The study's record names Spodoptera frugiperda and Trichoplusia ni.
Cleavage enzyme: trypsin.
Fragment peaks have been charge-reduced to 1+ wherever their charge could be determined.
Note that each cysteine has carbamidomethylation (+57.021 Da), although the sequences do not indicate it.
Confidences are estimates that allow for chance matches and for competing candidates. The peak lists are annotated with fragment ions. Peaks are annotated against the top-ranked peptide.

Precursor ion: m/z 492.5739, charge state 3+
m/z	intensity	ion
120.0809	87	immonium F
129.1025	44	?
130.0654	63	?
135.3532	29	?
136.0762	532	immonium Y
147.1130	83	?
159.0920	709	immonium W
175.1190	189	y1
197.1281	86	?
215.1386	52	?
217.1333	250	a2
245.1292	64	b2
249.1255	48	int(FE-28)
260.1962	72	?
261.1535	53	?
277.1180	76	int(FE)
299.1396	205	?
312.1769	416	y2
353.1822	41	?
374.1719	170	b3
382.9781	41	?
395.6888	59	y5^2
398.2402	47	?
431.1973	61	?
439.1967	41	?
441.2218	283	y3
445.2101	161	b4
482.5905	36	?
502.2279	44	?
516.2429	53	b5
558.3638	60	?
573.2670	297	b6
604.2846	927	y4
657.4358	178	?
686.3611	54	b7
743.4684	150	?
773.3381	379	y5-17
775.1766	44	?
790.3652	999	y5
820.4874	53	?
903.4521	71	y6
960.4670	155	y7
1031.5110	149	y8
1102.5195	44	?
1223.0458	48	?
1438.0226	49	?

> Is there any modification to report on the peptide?
No, none.

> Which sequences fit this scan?
PFEAAGIWYEHR
Posterior probability: 0.99

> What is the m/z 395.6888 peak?
At m/z 395.6888: y5^2, corresponding to the last 5 residues (WYEHR), charge 2+.